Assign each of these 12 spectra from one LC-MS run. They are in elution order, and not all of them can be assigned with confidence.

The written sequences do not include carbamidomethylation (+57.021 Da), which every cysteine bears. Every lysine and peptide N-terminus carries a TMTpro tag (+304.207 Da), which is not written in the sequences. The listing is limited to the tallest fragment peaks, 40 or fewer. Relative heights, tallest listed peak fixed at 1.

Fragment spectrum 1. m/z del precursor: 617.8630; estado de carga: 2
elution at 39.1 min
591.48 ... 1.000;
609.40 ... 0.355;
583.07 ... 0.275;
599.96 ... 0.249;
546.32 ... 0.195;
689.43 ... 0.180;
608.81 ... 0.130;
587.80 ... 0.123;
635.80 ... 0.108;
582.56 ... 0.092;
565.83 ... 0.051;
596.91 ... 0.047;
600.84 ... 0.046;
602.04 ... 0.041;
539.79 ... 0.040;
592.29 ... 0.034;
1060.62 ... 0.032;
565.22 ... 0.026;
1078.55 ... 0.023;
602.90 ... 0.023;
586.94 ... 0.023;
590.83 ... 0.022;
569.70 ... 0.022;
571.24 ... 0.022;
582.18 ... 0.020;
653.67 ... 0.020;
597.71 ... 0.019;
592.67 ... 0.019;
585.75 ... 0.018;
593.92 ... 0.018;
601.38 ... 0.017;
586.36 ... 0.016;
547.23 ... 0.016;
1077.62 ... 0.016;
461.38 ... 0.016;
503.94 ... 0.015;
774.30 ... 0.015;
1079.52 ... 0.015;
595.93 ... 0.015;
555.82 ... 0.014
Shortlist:
- RIDVANSR: 80%
Observed mass: 1233.711 Da
Annotated peaks: {"y5+ or a2+": 546.32, "precursor-H2O++": 608.81, "b3+": 689.43, "b7+": 1060.62}

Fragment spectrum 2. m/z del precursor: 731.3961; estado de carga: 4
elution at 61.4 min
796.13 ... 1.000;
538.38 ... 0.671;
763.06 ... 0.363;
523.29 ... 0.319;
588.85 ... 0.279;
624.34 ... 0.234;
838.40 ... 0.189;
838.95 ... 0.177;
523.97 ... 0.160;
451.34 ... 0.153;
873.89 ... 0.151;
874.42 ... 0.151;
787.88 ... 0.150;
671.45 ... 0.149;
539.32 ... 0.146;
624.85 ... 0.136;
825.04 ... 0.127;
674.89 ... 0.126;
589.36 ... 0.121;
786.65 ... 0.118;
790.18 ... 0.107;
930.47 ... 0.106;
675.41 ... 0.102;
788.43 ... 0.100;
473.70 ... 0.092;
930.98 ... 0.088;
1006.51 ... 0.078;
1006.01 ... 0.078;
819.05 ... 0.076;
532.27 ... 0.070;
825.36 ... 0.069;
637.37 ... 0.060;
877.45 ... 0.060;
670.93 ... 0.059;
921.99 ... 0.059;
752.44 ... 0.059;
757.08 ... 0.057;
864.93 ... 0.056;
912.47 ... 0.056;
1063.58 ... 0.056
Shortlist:
- SGGANSVSVIATDDKCDVSK: 99%
Molecular formula: C104[13C]21H211N27[15N]6O43S; Cleavages seen: 11 of 19; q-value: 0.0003; Protein: Ferrous iron transport periplasmic protein EfeO, contains peptidase-M75 domain and (Frequently) cupredoxin-like domain (KY5_2273, A0A291Q6D4); Taxon: Streptomyces formicae; Observed mass: 2921.555 Da
Annotated peaks: {"y1+": 451.34, "y2+": 538.38, "y2+ iso1": 539.32, "b10++": 588.85, "b11++": 624.34, "y3+": 637.37, "b12++": 674.89, "y4+": 752.44, "y8++": 787.88, "b14++": 790.18, "y10-H2O++": 864.93, "y10++": 873.89, "b7+": 877.45, "y5+": 912.47, "y11++": 930.47, "b15++": 1006.01, "b9+": 1063.58}

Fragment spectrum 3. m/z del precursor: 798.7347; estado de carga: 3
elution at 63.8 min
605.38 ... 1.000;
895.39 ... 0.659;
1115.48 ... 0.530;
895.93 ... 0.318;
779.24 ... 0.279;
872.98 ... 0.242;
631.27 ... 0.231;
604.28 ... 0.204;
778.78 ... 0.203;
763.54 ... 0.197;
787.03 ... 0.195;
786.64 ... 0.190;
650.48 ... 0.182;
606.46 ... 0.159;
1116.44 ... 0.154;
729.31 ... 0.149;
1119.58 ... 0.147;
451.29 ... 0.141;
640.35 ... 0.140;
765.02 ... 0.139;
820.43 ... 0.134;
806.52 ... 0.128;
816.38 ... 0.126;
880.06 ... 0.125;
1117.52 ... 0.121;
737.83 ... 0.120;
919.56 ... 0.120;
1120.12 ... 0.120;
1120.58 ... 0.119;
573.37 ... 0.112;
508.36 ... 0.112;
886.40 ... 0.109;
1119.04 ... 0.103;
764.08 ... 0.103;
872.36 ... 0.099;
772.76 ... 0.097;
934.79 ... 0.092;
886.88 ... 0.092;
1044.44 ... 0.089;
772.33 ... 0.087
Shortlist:
- FDM(+15.99)SDQAPQSFGGTPGK: 90%
Molecular formula: C92[13C]14H162N22[15N]4O34S; Cleavages seen: 7 of 16; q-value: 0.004; Protein: Alpha-glucosides-binding periplasmic protein AglE (KY5_3136, A0A291Q9P4); Taxon: Streptomyces formicae; Observed mass: 2393.182 Da
Annotated peaks: {"y1+": 451.29, "y2+": 508.36, "y3+": 605.38, "y3+ iso1": 606.46, "y10++": 640.35, "y5+": 763.54, "b12++": 816.38, "y6+": 820.43, "b14-H2O++": 886.40, "b14++": 895.39, "b6+": 1044.44, "b7+": 1115.48, "b7+ iso1": 1116.44}

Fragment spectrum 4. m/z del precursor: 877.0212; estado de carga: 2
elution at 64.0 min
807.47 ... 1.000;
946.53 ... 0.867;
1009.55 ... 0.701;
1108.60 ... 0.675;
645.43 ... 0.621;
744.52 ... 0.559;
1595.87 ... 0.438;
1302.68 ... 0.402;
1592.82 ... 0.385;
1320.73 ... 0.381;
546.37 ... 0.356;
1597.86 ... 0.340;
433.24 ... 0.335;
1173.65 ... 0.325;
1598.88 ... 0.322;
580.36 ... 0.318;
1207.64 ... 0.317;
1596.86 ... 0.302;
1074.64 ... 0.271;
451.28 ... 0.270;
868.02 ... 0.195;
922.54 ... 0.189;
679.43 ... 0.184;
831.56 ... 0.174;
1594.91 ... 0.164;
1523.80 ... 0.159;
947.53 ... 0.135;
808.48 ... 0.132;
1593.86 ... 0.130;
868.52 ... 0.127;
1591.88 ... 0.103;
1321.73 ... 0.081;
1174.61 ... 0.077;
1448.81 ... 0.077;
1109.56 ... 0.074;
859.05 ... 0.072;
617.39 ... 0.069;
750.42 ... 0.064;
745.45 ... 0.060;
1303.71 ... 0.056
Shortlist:
- QLVVSDGAVEK: 99%
Molecular formula: C65[13C]14H135N15[15N]4O24; Cleavages seen: 10 of 10; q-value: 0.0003; Observed mass: 1752.028 Da
Annotated peaks: {"b1+": 433.24, "y1+": 451.28, "b2+": 546.37, "y2+": 580.36, "a3+": 617.39, "b3+": 645.43, "y3+": 679.43, "b4+": 744.52, "b4+ iso1": 745.45, "y4+": 750.42, "y5+": 807.47, "y5+ iso1": 808.48, "b5+": 831.56, "precursor-H2O++": 868.02, "y6+": 922.54, "b6+": 946.53, "b6+ iso1": 947.53, "y7+": 1009.55, "b8+": 1074.64, "y8+": 1108.60, "y8+ iso1": 1109.56, "b9+": 1173.65, "b9+ iso1": 1174.61, "y9+": 1207.64, "b10+": 1302.68, "y10+": 1320.73, "y10+ iso1": 1321.73}

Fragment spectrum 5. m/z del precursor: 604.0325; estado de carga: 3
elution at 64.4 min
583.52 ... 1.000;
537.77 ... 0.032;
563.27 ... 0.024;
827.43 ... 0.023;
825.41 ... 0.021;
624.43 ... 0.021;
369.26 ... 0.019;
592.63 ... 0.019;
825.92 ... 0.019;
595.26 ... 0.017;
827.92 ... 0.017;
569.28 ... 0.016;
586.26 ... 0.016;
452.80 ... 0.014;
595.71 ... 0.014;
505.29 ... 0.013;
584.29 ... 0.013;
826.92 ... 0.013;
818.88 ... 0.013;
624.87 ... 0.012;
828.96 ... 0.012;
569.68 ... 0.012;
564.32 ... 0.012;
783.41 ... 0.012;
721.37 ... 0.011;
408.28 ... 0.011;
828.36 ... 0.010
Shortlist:
- KPGQIDGFLAR: 90%
Molecular formula: C70[13C]14H138N18[15N]4O21; Cleavages seen: 2 of 10; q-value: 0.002; Protein: 4-hydroxyphenylpyruvate dioxygenase (KY5_6719, A0A291QJN3); Taxon: Streptomyces formicae; Observed mass: 1809.076 Da
Annotated peaks: {"y10++": 537.77, "y5+": 563.27, "y5+ iso1": 564.32, "b6++": 624.43}

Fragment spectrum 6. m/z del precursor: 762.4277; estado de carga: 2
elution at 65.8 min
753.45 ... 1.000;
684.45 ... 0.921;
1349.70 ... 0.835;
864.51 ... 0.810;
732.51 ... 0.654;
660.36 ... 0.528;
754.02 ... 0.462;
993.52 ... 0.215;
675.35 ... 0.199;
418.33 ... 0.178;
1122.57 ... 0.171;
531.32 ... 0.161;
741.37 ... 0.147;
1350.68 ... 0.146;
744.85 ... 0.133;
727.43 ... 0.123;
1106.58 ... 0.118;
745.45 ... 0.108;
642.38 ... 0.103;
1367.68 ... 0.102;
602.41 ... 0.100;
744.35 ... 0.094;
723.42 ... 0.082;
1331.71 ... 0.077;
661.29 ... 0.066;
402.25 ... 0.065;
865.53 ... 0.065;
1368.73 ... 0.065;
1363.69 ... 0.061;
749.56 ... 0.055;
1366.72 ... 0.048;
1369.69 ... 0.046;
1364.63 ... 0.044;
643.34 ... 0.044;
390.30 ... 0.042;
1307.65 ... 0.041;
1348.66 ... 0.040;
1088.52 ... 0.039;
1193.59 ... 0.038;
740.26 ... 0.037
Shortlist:
- IIAFDEEARR: 99%
Molecular formula: C61[13C]7H111N17[15N]2O20; Cleavages seen: 7 of 9; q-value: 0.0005; Observed mass: 1522.841 Da
Annotated peaks: {"a1+": 390.30, "y3+": 402.25, "b1+": 418.33, "y4+ or b2+": 531.32, "b3+": 602.41, "y5-H2O+": 642.38, "y5+": 660.36, "y5+ iso1": 661.29, "b9++": 675.35, "b4+": 749.56, "precursor-H2O++": 753.45, "b5+": 864.51, "b5+ iso1": 865.53, "y8+ or b6+": 993.52, "y9-H2O+": 1088.52, "y9+": 1106.58, "b7+": 1122.57, "b8+": 1193.59, "b9-H2O+": 1331.71, "b9+": 1349.70, "b9+ iso1": 1350.68}

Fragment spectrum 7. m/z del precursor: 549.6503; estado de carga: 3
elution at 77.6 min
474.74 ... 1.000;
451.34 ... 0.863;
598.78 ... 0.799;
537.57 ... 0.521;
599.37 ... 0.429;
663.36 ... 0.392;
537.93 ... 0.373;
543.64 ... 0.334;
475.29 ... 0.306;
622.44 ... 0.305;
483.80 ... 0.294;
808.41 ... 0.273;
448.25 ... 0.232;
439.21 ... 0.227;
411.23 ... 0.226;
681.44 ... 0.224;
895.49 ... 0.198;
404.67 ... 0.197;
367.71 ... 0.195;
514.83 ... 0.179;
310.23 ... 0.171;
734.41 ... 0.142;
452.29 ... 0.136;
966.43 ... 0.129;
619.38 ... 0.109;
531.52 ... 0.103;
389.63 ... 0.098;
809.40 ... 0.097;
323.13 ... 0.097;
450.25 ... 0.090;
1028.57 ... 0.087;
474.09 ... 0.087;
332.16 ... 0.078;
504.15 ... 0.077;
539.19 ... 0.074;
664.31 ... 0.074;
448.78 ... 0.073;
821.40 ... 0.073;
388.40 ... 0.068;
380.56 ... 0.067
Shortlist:
- AFVWSAETK: 98%
Molecular formula: C65[13C]14H121N13[15N]4O20; Cleavages seen: 5 of 8; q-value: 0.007; Protein: Elongation factor G (fusA, A0A291QDD4); Taxon: Streptomyces formicae; Observed mass: 1645.929 Da
Annotated peaks: {"y4-H2O++": 367.71, "b4++": 404.67, "y5-H2O++": 411.23, "b5-H2O++": 439.21, "b5++": 448.25, "y1+": 451.34, "y1+ iso1": 452.29, "b6-H2O++": 474.74, "b6++": 483.80, "y6-H2O++": 504.15, "b7-H2O++": 539.19, "precursor-H2O+++": 543.64, "b8++": 598.78, "b3+": 622.44, "y3-H2O+": 663.36, "y3-H2O+ iso1": 664.31, "y3+": 681.44, "y4-H2O+": 734.41, "b4+": 808.41, "b4+ iso1": 809.40, "y5-H2O+": 821.40, "b5+": 895.49, "b6+": 966.43}

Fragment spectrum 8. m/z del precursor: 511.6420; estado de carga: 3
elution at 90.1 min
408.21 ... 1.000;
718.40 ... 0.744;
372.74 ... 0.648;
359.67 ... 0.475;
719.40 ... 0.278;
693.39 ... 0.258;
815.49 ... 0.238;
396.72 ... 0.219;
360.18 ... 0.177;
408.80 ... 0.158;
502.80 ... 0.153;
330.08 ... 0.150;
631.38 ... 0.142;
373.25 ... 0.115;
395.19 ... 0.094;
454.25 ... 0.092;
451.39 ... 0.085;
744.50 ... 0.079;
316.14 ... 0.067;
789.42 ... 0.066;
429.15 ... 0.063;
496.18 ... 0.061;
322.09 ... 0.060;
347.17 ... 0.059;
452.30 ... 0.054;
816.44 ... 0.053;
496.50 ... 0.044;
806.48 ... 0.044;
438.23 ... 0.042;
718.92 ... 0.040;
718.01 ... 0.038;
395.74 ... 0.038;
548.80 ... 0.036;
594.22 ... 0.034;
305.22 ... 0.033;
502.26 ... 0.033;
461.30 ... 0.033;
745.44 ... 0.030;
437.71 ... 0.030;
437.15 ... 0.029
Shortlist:
- GVVALAPIADFR: 99%
Molecular formula: C65[13C]7H118N16[15N]2O18; Cleavages seen: 6 of 11; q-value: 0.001; Protein: Putative lipase/esterase (KY5_4260, A0A291QCH5); Taxon: Streptomyces formicae; Observed mass: 1531.904 Da
Annotated peaks: {"y2+": 322.09, "y6++": 359.67, "b5++": 372.74, "y7++": 395.19, "b6++": 408.21, "y3+": 437.15, "b2+": 461.30, "b9++": 548.80, "b4+": 631.38, "y6+": 718.40, "b5+": 744.50, "b5+ iso1": 745.44, "y7+": 789.42, "b6+": 815.49, "b6+ iso1": 816.44}

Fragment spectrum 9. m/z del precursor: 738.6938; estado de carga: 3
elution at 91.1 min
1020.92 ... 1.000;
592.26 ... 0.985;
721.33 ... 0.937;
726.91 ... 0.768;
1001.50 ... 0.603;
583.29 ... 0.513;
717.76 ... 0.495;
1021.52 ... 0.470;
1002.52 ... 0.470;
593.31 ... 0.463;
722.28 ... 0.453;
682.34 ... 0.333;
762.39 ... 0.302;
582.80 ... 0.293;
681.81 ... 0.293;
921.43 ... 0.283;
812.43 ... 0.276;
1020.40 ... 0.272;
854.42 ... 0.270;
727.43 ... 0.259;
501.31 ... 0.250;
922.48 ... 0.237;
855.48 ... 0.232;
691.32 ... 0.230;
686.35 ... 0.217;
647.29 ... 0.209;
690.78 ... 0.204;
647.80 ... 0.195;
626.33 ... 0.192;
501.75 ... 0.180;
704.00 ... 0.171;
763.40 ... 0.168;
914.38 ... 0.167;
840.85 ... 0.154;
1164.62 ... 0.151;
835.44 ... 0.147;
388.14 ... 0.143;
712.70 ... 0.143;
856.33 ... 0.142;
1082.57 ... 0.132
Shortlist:
- SYALDFYESLEGM(+15.99)NVR: 99%
Molecular formula: C92[13C]7H149N21[15N]2O32S; Cleavages seen: 11 of 15; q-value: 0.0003; Protein: Putative large secreted protein (KY5_1825, A0A291Q5T2); Taxon: Streptomyces formicae; Observed mass: 2213.060 Da
Annotated peaks: {"y3+": 388.14, "b6++": 501.31, "b7++": 582.80, "y5+": 592.26, "y5+ iso1": 593.31, "b3+": 626.33, "b8++": 647.29, "b9-H2O++": 681.81, "b9++": 691.32, "y6+": 721.33, "y6+ iso1": 722.28, "b12++": 840.85, "b5+": 854.42, "b13++": 914.38, "y8+": 921.43, "b6+": 1001.50, "b6+ iso1": 1002.52, "b15++": 1020.92, "b7+": 1164.62}

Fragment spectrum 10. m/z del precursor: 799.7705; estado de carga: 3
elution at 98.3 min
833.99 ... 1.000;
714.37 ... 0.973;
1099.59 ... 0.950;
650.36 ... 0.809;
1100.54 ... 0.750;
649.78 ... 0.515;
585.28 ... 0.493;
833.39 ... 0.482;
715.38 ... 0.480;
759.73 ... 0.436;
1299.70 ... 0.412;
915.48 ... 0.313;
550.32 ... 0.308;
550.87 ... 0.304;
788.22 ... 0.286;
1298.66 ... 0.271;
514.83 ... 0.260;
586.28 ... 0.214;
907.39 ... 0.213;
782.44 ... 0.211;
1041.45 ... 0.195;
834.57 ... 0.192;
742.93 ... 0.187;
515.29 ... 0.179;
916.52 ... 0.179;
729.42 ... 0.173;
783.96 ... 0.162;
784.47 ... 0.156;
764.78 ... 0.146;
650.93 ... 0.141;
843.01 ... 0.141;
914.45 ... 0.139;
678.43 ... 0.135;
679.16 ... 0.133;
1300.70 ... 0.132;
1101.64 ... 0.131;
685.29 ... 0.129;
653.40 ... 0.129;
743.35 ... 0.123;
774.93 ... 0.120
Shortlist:
- IDPVGELAPWTTVEPAELR: 90%
Molecular formula: C103[13C]7H174N24[15N]2O33; Cleavages seen: 7 of 18; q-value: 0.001; Protein: Hydrolase (KY5_8030, A0A291QN98); Taxon: Streptomyces formicae; Observed mass: 2396.290 Da
Annotated peaks: {"b7++": 514.83, "b2-H2O+": 515.29, "b8++": 550.32, "y5+": 585.28, "y5+ iso1": 586.28, "y11++": 649.78, "y12++": 685.29, "y6+": 714.37, "y6+ iso1": 715.38, "b4+": 729.42, "b12-H2O++": 783.96, "b13-H2O++": 833.39, "b14++": 907.39, "y8+": 914.45, "b6+": 915.48, "b6+ iso1": 916.52, "b8+": 1099.59, "b8+ iso1": 1100.54, "y11+": 1298.66}

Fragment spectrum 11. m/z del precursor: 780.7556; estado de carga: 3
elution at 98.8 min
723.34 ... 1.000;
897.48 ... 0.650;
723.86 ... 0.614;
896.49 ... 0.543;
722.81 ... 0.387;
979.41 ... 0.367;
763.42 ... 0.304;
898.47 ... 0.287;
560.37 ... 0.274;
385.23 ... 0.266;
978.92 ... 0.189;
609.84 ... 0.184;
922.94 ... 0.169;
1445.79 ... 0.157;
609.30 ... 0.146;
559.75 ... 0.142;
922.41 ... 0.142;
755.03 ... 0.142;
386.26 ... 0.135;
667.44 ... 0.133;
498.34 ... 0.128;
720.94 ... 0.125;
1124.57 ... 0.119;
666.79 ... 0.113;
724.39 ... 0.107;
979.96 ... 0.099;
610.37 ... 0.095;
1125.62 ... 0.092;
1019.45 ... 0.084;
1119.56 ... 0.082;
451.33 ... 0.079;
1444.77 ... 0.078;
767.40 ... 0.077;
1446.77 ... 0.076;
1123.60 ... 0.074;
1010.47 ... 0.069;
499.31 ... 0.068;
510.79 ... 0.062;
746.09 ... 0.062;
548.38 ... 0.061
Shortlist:
- QVENEDVVNLPDWLPLR: 90%
Molecular formula: C99[13C]7H167N25[15N]2O32; Cleavages seen: 7 of 16; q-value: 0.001; Protein: Trehalose-6-phosphate phosphatase (KY5_7210, A0A291QKY6); Taxon: Streptomyces formicae; Observed mass: 2339.245 Da
Annotated peaks: {"y3+": 385.23, "y4+": 498.34, "b7++": 559.75, "b8++": 609.30, "b9++": 666.79, "y5-NH3+": 667.44, "b10++": 723.34, "y7+": 896.49, "b13++": 922.41, "b14++": 978.92, "b6+": 1019.45, "y9+": 1123.60, "b10+": 1444.77}

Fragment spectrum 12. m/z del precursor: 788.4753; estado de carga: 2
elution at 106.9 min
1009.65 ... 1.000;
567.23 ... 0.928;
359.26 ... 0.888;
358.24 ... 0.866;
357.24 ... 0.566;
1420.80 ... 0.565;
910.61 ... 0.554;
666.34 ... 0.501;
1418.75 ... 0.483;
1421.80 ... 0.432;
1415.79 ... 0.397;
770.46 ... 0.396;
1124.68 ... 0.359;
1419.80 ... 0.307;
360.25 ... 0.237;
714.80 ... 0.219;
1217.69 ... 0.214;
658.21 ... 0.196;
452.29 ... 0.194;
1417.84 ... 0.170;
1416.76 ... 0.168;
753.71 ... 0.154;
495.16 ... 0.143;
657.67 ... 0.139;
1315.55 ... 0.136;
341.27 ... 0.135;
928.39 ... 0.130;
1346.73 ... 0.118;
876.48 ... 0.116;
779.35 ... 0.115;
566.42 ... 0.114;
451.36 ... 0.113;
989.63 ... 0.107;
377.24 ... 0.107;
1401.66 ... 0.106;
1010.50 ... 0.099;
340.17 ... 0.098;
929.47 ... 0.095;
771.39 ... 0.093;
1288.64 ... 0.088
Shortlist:
- FDVPLLVEALR: 99%
Molecular formula: C68[13C]7H123N15[15N]2O19; Cleavages seen: 7 of 10; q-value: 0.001; Protein: Xanthine and CO dehydrogenases maturation factor, XdhC/CoxF family (KY5_0464c, A0A291Q1L3); Taxon: Streptomyces formicae; Observed mass: 1574.936 Da
Annotated peaks: {"y3-H2O+": 341.27, "y3+": 359.26, "y3+ iso1": 360.25, "b1+": 452.29, "b2+": 567.23, "b3+": 666.34, "precursor-H2O++": 779.35, "b5+": 876.48, "y8+": 910.61, "b6+": 989.63, "y9+": 1009.65, "y9+ iso1": 1010.50, "y10+": 1124.68, "b8+": 1217.69, "b9+": 1288.64}

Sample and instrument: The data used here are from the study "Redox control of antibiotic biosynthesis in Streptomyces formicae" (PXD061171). Source organism: Streptomyces formicae. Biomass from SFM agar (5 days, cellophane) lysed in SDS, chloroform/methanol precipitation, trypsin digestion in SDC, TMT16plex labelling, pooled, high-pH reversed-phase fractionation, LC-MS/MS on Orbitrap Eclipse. Recorded for this sample: material: whole-cell biomass; medium: SFM agar; time: 5 days growth. Proteins were digested with trypsin. Spectra from Orbitrap Eclipse, fragmentation method CID. Expect fragment mass errors of up to 0.5 m/z.